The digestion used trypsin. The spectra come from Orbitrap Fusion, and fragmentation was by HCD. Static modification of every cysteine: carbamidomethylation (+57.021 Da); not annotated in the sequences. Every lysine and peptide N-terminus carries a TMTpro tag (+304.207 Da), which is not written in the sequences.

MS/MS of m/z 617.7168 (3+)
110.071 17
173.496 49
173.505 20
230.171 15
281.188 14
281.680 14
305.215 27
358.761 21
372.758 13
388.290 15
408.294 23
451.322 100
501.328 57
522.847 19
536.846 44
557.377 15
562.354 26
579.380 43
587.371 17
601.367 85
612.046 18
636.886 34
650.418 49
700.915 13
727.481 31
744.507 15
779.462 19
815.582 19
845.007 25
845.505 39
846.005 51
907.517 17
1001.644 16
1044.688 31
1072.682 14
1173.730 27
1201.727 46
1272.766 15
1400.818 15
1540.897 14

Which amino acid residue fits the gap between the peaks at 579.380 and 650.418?
Difference 71.038, in line with alanine (A) (residue mass 71.037).

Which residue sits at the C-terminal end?
K, that is, lysine.

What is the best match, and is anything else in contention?
RIVAVTGAEAQK (99%)

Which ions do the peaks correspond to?
451.32 → y1
601.37 → b9++
501.33 → b7++
650.42 → y3
1201.73 → b9
536.85 → b8++
579.38 → y2
636.89 → b10++
1044.69 → a8
727.48 → b4-NH3
1173.73 → a9
305.22 → cleaved tag
562.35 → y2-NH3
779.46 → y4
612.05 → precursor-NH3+++
907.52 → y6
1001.64 → b7
1272.77 → b10
1400.82 → b11
744.51 → b4
557.38 → b2-NH3
1072.68 → b8
281.68 → y2-NH3++
700.92 → b11++
372.76 → b4++

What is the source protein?
Alanine--tRNA ligase, cytoplasmic (Aars1, Q8BGQ7), residues 751 to 762.

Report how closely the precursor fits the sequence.
Since the calculated m/z is 617.7151, the error works out to +2.7 ppm.

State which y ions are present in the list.
y1, y2, y3, y4 and y6.

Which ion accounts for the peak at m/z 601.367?
Ion: b9++. m/z: 601.367. Corresponds to the first 9 residues (RIVAVTGAE), charge 2+.